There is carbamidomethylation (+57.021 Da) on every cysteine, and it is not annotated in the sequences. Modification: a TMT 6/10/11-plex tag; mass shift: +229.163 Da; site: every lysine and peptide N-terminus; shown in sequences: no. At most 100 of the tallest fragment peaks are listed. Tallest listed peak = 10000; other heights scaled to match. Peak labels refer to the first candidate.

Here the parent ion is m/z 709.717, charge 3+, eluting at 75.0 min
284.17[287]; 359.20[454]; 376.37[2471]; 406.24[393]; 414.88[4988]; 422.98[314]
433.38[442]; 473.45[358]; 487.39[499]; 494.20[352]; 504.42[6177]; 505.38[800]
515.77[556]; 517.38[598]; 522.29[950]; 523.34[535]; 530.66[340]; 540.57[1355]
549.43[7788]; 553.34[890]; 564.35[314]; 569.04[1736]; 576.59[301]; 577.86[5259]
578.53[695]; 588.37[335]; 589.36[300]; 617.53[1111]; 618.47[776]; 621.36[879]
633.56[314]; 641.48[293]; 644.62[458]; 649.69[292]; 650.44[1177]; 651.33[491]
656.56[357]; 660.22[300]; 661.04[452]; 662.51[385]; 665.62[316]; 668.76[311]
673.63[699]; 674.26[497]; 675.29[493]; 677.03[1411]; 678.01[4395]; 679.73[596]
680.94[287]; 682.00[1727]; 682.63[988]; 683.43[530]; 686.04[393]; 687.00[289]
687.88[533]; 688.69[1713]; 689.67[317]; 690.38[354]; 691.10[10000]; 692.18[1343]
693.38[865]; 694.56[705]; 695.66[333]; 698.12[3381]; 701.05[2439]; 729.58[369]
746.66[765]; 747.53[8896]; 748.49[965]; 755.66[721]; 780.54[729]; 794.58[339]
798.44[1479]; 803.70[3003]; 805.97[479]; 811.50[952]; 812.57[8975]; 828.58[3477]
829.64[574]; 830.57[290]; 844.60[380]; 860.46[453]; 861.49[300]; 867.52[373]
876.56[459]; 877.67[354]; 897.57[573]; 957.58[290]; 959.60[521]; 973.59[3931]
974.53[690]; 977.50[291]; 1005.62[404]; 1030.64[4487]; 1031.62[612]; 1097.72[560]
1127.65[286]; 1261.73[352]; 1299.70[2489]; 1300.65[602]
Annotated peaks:
376.37 y1+
414.88 y5++
504.42 y2+
505.38 y2+ isotope
517.38 b3+
549.43 y8++
564.35 b9++
577.86 y9++
617.53 y3+
650.44 b11++
682.00 y11-H2O++
691.10 y11++
747.53 b5+
748.49 b5+ isotope
803.70 b14-H2O++
805.97 y13++
811.50 y5-NH3+
812.57 b14++
828.58 y5+
829.64 y5+ isotope
844.60 b6+
876.56 b15++
973.59 b7+
974.53 b7+ isotope
1030.64 b8+
1031.62 b8+ isotope
1097.72 y8+
1127.65 b9+
1299.70 b11+
1300.65 b11+ isotope
Proposed peptide: SSITEPEGPN[+0.9840]GPNIQK
Match probability: 0.98
Theoretical neutral mass: 2126.1261 Da
Intensity explained: 64%
Cleavages seen: 10 of 15
Protein match: Apoptosis-stimulating of p53 protein 2 (TP53BP2, Q13625)

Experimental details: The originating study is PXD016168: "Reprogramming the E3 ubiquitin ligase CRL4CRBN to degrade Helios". The sample originates from Homo sapiens. Experimental condition: run type: fraction series; strain: Jurkat; material: cells; health: T-cell acute lymphoblastic leukemia cell line; time: 4 hours; tmt channels: vehicle (DMSO) x3, ALV1 1 µM, ALV2 1 µM; fraction: 19. Proteolysis: trypsin. Instrument and fragmentation method: Orbitrap Fusion Lumos, CID. Fragment m/z values are accurate only to about 0.5.